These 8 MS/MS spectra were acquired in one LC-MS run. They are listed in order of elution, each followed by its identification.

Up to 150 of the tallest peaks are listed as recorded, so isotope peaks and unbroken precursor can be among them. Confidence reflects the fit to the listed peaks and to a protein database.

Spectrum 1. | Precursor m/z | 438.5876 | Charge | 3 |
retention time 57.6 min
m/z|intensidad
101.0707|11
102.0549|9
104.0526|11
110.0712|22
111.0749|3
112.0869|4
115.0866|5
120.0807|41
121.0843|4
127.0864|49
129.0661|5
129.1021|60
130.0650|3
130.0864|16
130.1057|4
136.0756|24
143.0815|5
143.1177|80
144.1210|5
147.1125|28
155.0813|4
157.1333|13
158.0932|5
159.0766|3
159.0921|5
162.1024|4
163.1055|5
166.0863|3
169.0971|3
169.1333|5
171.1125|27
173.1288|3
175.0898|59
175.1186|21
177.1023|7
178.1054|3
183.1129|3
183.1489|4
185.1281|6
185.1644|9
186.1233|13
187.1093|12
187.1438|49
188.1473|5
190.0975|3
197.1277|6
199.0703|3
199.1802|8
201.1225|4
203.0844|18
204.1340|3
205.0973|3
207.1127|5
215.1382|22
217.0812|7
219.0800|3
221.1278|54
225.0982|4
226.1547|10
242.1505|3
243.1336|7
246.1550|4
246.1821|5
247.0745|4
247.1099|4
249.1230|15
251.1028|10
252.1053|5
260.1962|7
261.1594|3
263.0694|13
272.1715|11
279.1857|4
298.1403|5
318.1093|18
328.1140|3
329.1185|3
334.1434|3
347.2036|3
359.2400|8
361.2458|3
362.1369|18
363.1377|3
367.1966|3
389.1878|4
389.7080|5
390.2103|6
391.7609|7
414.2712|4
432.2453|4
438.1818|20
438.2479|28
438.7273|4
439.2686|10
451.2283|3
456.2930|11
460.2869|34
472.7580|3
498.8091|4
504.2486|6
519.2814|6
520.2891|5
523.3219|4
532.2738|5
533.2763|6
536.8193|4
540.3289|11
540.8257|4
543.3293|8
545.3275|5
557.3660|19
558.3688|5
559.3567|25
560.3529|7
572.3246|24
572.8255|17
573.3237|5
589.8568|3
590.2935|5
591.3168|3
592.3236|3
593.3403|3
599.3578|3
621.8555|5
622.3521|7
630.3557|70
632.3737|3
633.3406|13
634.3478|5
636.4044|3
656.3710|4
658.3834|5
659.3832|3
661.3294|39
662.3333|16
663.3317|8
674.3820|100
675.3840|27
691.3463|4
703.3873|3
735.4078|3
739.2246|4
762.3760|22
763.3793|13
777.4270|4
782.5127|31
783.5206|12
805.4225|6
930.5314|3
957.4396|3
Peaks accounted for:
| m/z | ion |
|---|---|
| 104.0526 | immonium M |
| 129.1021 | y1-H2O |
| 130.0864 | y1-NH3 |
| 130.1057 | y1-H2O iso1 |
| 143.1177 | a2 |
| 144.1210 | a2 iso1 |
| 147.1125 | y1 |
| 171.1125 | b2 |
| 260.1962 | y2 |
| 279.1857 | y5++ |
| 361.2458 | y3 |
| 391.7609 | y7++ |
| 498.8091 | y9++ |
| 540.3289 | y10-CH4SO++ |
| 540.8257 | y10-CH4SO++ iso1 |
| 557.3660 | y5 |
| 558.3688 | y5 iso1 |
| 572.3246 | y10++ |
| 572.8255 | y10++ iso1 |
| 573.3237 | y10++ iso2 |
| 589.8568 | y11-CH4SO++ |
| 621.8555 | y11++ |
| 622.3521 | y11++ iso1 |
| 782.5127 | y7 |
| 783.5206 | y7 iso1 |
Proposed peptide: AVM[Oxidation]DVPKPVTLK (high)
Cleavages seen: 8 of 11
Residues the ladder does not order: D4-V5, P6-K7, P8-V9
Looks chimeric with: AMDVTLAR [z=2] - y1 175.1186, b2 203.0844, y2 246.1550, b3 318.1093, y3 359.2400, y4 460.2869, y5 559.3567, y6 674.3820, y7 805.4225

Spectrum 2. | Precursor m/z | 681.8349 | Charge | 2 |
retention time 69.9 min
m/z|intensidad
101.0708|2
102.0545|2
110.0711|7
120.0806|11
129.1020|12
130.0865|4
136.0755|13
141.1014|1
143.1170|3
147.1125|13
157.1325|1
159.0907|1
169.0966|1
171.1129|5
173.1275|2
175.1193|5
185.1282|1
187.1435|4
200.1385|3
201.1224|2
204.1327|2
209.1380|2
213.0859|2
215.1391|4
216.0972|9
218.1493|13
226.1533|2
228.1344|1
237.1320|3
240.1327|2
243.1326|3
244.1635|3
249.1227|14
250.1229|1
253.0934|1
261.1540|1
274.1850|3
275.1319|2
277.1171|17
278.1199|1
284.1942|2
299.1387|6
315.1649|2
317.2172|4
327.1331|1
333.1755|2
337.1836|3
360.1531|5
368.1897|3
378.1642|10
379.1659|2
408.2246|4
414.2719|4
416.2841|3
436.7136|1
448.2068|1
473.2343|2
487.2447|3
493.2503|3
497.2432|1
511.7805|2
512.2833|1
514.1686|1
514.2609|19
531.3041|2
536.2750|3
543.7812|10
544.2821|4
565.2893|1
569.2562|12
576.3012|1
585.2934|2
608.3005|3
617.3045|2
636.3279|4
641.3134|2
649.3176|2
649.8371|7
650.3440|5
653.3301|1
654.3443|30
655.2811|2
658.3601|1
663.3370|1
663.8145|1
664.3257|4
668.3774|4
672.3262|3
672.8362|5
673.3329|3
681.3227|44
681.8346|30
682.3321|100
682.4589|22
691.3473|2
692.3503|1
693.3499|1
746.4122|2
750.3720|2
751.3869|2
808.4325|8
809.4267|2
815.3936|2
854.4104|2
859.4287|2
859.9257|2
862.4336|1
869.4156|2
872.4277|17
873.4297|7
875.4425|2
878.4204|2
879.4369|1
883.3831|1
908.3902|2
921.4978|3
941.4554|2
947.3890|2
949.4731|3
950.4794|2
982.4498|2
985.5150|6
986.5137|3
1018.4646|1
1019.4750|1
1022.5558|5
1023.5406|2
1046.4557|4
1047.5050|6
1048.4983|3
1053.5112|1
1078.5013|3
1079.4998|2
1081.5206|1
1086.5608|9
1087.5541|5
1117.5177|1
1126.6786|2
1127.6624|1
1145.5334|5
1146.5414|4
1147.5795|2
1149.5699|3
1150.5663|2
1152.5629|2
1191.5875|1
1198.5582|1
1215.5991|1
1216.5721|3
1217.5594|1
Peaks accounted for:
| m/z | ion |
|---|---|
| 129.1020 | y1-H2O |
| 130.0865 | y1-NH3 |
| 147.1125 | y1 |
| 200.1385 | y2-H2O |
| 201.1224 | y2-NH3 |
| 218.1493 | y2 |
| 317.2172 | y3 |
| 416.2841 | y4 |
| 531.3041 | y5 |
| 672.8362 | p-H2O++ |
| 673.3329 | p-H2O++ iso1 |
| 681.8346 | p++ |
| 883.3831 | b8-CH4SO |
| 947.3890 | b8 |
| 982.4498 | b9-CH4SO |
| 1046.4557 | b9 |
| 1081.5206 | b10-CH4SO |
| 1117.5177 | a10 |
| 1145.5334 | b10 |
| 1146.5414 | b10 iso1 |
| 1198.5582 | b11-H2O |
| 1215.5991 | y11 |
| 1216.5721 | b11 |
Proposed peptide: M[Oxidation]LDDNNIDVVAK (fairly high)
Cleavages seen: 6 of 11
Species: Bacteroides thetaiotaomicron
Residues the ladder does not order: L2-I7

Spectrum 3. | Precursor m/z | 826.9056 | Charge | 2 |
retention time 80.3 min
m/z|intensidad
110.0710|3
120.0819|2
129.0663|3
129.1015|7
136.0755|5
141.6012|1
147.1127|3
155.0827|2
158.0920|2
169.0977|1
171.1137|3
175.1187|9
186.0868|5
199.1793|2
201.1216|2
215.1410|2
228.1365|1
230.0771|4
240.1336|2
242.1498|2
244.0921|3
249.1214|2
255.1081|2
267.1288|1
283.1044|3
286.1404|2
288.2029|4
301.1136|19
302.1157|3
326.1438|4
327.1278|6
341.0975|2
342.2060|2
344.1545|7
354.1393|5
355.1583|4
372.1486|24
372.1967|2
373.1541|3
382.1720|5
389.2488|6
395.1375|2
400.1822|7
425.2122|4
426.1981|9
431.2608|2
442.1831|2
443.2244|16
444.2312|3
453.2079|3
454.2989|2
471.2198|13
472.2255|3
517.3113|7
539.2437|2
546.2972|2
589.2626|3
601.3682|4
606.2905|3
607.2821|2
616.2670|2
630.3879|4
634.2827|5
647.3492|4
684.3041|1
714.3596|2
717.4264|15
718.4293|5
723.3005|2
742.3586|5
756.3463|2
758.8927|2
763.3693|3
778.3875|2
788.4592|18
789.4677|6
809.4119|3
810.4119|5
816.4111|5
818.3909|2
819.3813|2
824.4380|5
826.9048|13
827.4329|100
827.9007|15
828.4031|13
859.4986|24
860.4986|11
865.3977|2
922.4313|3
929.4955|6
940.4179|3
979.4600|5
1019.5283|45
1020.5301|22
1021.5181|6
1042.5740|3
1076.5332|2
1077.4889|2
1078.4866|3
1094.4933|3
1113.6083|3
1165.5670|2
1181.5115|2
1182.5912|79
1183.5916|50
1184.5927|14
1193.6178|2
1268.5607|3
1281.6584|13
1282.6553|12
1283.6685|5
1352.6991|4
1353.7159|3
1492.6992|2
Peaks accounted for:
| m/z | ion |
|---|---|
| 129.0663 | b2 |
| 136.0755 | immonium Y |
| 158.0920 | a3 |
| 171.1137 | AV internal |
| 175.1187 | y1 |
| 186.0868 | b3 |
| 201.1216 | SL internal |
| 230.0771 | GGD internal |
| 242.1498 | LQ internal |
| 244.0921 | GDA internal |
| 283.1044 | b4-H2O |
| 286.1404 | DAV internal |
| 288.2029 | y2 |
| 301.1136 | b4 |
| 302.1157 | b4 iso1 |
| 344.1545 | a5 |
| 354.1393 | b5-H2O |
| 372.1486 | b5 |
| 373.1541 | b5 iso1 |
| 389.2488 | y3 |
| 395.1375 | YC[Carbamidomethyl]A internal |
| 443.2244 | a6 |
| 444.2312 | a6 iso1 |
| 453.2079 | b6-H2O |
| 471.2198 | b6 |
| 472.2255 | b6 iso1 |
| 517.3113 | y4 |
| 606.2905 | a7 |
| 616.2670 | b7-H2O |
| 630.3879 | y5 |
| 634.2827 | b7 |
| 717.4264 | y6 |
| 718.4293 | y6 iso1 |
| 788.4592 | y7 |
| 789.4677 | y7 iso1 |
| 818.3909 | p-NH3++ |
| 826.9048 | p++ |
| 859.4986 | y8 |
| 860.4986 | y8 iso1 |
| 1019.5283 | y9 |
| 1020.5301 | y9 iso1 |
| 1165.5670 | y10-NH3 |
| 1182.5912 | y10 |
| 1183.5916 | y10 iso1 |
| 1184.5927 | y10 iso2 |
| 1281.6584 | y11 |
| 1282.6553 | y11 iso1 |
| 1283.6685 | y11 iso2 |
| 1352.6991 | y12 |
Proposed peptide: AGGDAVYC[Carbamidomethyl]AASLQTIR (high)
Cleavages seen: 14 of 15
Residues the ladder does not order: A1-G2

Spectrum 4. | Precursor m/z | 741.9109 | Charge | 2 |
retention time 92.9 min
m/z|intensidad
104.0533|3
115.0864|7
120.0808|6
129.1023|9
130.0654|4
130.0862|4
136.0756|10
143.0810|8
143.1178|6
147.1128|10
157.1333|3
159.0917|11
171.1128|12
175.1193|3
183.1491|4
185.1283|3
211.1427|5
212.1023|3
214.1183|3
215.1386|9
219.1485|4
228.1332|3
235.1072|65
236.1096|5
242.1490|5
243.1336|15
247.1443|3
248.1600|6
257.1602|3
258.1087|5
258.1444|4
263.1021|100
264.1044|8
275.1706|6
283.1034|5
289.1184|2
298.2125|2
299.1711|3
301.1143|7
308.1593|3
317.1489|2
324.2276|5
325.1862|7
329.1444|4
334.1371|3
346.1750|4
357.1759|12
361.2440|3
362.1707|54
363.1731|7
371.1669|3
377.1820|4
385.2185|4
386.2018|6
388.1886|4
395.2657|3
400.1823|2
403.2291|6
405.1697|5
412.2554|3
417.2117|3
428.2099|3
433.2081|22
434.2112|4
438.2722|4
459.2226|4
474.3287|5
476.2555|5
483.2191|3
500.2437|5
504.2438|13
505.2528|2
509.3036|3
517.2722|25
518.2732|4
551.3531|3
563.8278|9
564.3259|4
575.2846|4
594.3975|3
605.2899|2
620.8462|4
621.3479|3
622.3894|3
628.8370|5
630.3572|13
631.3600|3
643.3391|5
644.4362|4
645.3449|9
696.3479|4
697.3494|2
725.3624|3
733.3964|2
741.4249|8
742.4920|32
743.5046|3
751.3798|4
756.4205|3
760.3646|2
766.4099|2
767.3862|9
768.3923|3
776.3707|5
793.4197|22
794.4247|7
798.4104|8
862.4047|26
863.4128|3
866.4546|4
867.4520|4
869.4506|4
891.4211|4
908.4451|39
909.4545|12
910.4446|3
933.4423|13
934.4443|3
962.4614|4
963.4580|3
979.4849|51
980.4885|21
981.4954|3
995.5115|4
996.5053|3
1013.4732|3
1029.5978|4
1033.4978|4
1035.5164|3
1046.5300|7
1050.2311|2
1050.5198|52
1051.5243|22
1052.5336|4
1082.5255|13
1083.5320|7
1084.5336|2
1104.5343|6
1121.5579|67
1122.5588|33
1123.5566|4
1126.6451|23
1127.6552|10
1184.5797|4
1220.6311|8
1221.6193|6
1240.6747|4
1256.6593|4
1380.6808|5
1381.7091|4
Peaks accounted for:
| m/z | ion |
|---|---|
| 129.1023 | y1-H2O |
| 130.0862 | y1-NH3 |
| 147.1128 | y1 |
| 215.1386 | a2 |
| 243.1336 | b2 |
| 248.1600 | y2 |
| 357.1759 | b3 |
| 361.2440 | y3 |
| 474.3287 | y4 |
| 563.8278 | y11++ |
| 564.3259 | y11++ iso1 |
| 620.8462 | y12++ |
| 621.3479 | y12++ iso1 |
| 644.4362 | y6 |
| 733.3964 | p-NH3++ |
| 1029.5978 | y10 |
| 1126.6451 | y11 |
| 1127.6552 | y11 iso1 |
Proposed peptide: LENPGNDVAVLITK (fairly high)
Cleavages seen: 8 of 13
Residues the ladder does not order: L1-E2, G5-V8, A9-V10
Looks chimeric with: DFVAAADYLNQQK [z=2] - b2 263.1021, y2 275.1706, b3 362.1707, y3 403.2291, b4 433.2081, b5 504.2438, y4 517.2722, b6 575.2846, y5 630.3572, y6 793.4197, y7 908.4451, y8 979.4849, y9 1050.5198, y10 1121.5579, y11 1220.6311

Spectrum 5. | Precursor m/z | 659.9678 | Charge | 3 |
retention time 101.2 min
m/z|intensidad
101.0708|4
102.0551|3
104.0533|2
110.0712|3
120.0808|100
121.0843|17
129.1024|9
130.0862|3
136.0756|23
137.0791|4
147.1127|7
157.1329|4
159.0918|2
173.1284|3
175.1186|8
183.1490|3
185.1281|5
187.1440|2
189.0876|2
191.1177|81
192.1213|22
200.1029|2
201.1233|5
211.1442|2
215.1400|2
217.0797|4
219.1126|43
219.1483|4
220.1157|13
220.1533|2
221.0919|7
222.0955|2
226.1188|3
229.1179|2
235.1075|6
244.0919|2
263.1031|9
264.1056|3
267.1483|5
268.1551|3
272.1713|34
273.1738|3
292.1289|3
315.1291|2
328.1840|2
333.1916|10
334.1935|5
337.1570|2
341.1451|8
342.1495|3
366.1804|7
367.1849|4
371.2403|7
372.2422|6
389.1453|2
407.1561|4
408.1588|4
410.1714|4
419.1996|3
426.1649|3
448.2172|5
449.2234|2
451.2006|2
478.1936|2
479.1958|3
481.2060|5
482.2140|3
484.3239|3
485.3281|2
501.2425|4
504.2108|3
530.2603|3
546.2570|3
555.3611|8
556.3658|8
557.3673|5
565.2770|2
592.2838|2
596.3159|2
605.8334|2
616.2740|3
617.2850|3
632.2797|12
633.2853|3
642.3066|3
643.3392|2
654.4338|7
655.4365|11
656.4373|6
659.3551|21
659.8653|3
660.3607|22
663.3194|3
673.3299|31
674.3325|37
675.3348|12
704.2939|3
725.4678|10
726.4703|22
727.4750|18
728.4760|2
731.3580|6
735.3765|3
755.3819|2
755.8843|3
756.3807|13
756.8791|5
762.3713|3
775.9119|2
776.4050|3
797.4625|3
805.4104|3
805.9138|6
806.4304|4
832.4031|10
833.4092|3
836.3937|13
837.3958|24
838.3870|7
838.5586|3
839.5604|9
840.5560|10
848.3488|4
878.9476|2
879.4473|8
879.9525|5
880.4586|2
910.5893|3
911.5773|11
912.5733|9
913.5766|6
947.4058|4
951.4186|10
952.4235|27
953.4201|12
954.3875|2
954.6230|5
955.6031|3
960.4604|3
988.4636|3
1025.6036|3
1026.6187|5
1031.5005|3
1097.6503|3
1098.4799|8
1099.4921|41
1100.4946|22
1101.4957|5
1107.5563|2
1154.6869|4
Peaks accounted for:
| m/z | ion |
|---|---|
| 101.0708 | immonium Q |
| 104.0533 | immonium M |
| 175.1186 | y1 |
| 189.0876 | a2 |
| 217.0797 | b2 |
| 272.1713 | y2 |
| 273.1738 | y2 iso1 |
| 366.1804 | y6++ |
| 501.2425 | y4 |
| 632.2797 | y5 |
| 633.2853 | y5 iso1 |
| 704.2939 | b6 |
| 731.3580 | y6 |
| 832.4031 | y7 |
| 833.4092 | y7 iso1 |
| 848.3488 | b8 |
| 947.4058 | b9 |
| 960.4604 | y8 |
| 1031.5005 | y9 |
Proposed peptide: TDLC[Carbamidomethyl]DVSGVAQTVMNDPR (fairly high)
Cleavages seen: 11 of 17
Residues the ladder does not order: T1-D2, L3-V6, S7-G8, N15-D16
Looks chimeric with: YGADALAVAIPVR [z=2] - b2 221.0919, b3 292.1289, y3 371.2403, b4 407.1561, b5 478.1936, y4 484.3239, y5 555.3611, y6 654.4338, y7 725.4678, y8 838.5586

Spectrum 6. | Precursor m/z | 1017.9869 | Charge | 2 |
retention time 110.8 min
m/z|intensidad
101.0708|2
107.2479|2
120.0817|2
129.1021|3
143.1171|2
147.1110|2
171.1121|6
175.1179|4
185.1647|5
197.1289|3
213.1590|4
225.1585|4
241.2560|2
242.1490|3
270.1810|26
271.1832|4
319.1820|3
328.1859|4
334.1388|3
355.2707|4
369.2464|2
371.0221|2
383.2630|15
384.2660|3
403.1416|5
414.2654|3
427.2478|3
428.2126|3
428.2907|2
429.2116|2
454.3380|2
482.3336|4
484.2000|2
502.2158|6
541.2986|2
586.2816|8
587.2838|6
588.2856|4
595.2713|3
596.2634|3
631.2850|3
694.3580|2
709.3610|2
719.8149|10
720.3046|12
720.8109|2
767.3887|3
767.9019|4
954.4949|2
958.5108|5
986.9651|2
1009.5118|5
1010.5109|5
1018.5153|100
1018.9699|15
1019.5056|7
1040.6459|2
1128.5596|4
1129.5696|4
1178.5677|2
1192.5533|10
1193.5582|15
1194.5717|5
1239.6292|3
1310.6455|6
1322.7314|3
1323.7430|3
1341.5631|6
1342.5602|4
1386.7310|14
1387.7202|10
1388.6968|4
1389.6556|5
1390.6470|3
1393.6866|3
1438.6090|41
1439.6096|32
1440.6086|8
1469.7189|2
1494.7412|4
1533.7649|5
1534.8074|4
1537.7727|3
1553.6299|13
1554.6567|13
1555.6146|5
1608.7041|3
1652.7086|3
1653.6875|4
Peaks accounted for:
| m/z | ion |
|---|---|
| 101.0708 | immonium Q |
| 120.0817 | immonium F |
| 143.1171 | a2 |
| 171.1121 | b2 |
| 175.1179 | y1 |
| 270.1810 | b3 |
| 271.1832 | b3 iso1 |
| 328.1859 | LVD internal |
| 355.2707 | a4 |
| 383.2630 | b4 |
| 384.2660 | b4 iso1 |
| 454.3380 | a5 |
| 482.3336 | b5 |
| 595.2713 | y4 |
| 719.8149 | y11++ |
| 1341.5631 | y10 |
| 1342.5602 | y10 iso1 |
| 1438.6090 | y11 |
| 1439.6096 | y11 iso1 |
| 1440.6086 | y11 iso2 |
| 1553.6299 | y12 |
| 1652.7086 | y13 |
Proposed peptide: GIVLVDPPFEEEDEYQR (fairly high)
Cleavages seen: 8 of 16
Residues the ladder does not order: G1-I2, P8-D13, E14-Q16

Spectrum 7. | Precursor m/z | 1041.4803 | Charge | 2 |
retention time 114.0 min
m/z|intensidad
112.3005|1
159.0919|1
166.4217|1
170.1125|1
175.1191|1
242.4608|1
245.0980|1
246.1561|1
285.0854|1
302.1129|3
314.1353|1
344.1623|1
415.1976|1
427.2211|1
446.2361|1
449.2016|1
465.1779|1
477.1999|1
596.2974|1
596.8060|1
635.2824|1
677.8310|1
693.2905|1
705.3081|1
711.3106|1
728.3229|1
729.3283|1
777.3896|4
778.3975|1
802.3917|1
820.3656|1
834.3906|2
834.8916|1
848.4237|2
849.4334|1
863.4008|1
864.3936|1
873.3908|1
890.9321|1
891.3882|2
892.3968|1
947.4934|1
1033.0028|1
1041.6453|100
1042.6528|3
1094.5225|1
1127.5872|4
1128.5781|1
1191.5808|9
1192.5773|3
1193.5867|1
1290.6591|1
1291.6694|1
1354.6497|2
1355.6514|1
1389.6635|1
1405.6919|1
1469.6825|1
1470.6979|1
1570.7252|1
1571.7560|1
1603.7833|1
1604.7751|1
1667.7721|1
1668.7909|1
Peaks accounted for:
| m/z | ion |
|---|---|
| 159.0919 | immonium W |
| 175.1191 | y1 |
| 246.1561 | y2 |
| 302.1129 | b2 |
| 314.1353 | PTD internal |
| 344.1623 | PM[Oxidation]V internal |
| 415.1976 | b3 |
| 427.2211 | DLPT internal |
| 446.2361 | y4 |
| 477.1999 | PTDY internal |
| 596.2974 | y11++ |
| 677.8310 | y12++ |
| 728.3229 | b6 |
| 729.3283 | b6 iso1 |
| 777.3896 | y7 |
| 778.3975 | y7 iso1 |
| 802.3917 | y15-CH4SO++ |
| 834.3906 | y15++ |
| 834.8916 | y15++ iso1 |
| 848.4237 | y8 |
| 849.4334 | y8 iso1 |
| 890.9321 | y16++ |
| 891.3882 | b7 |
| 892.3968 | b7 iso1 |
| 947.4934 | y9 |
| 1094.5225 | y10 |
| 1127.5872 | y11-CH4SO |
| 1191.5808 | y11 |
| 1192.5773 | y11 iso1 |
| 1193.5867 | y11 iso2 |
| 1354.6497 | y12 |
| 1355.6514 | y12 iso1 |
| 1469.6825 | y13 |
| 1470.6979 | y13 iso1 |
| 1570.7252 | y14 |
| 1603.7833 | y15-CH4SO |
| 1604.7751 | y15-CH4SO iso1 |
| 1667.7721 | y15 |
Proposed peptide: WDLPTDYPM[Oxidation]VAPAYAEAR (high)
Cleavages seen: 13 of 17
Residues the ladder does not order: W1-D2, P12-Y14, A15-E16

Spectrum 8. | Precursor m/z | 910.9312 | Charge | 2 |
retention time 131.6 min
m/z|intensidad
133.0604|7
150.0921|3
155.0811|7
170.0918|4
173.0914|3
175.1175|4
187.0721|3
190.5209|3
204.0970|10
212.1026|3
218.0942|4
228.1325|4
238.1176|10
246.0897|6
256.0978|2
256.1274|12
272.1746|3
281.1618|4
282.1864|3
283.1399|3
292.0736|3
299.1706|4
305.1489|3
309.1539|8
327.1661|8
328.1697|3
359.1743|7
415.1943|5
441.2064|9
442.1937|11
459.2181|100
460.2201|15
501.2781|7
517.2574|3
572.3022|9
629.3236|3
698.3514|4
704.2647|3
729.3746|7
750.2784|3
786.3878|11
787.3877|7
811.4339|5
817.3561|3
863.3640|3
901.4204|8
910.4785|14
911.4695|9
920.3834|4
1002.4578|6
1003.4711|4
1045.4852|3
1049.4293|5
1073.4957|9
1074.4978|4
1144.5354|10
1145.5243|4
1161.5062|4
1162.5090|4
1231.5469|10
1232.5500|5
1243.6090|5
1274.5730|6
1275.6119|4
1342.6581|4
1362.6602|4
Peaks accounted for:
| m/z | ion |
|---|---|
| 133.0604 | y1 |
| 155.0811 | PG internal |
| 173.0914 | TA internal |
| 187.0721 | y2-NH3 |
| 204.0970 | y2 |
| 238.1176 | PGT-H2O internal |
| 256.1274 | PGT internal |
| 272.1746 | a2 |
| 305.1489 | y3 |
| 327.1661 | PGTA internal |
| 328.1697 | PGTA internal iso1 |
| 415.1943 | b3 |
| 441.2064 | y5-H2O |
| 442.1937 | y5-NH3 |
| 459.2181 | y5 |
| 460.2201 | y5 iso1 |
| 572.3022 | y6 |
| 629.3236 | b5 |
| 920.3834 | b7 |
| 1049.4293 | b8 |
| 1144.5354 | b9-H2O |
| 1162.5090 | b9 |
| 1231.5469 | b10-H2O |
| 1232.5500 | b10-H2O iso1 |
| 1362.6602 | b11 |
Proposed peptide: WLDLTC[Carbamidomethyl]MELSLPGTAN (high)
Cleavages seen: 10 of 15
Residues the ladder does not order: W1-D3, L4-T5, C6-M7, P12-G13

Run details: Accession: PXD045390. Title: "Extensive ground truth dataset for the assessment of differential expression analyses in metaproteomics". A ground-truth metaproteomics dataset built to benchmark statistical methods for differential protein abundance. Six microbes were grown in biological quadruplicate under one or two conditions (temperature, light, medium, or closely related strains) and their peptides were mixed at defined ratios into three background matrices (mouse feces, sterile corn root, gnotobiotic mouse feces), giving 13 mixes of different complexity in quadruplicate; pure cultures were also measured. Peptides were produced with trypsin as the protease. Fragment spectra were generated by HCD and measured on Orbitrap Exploris 480.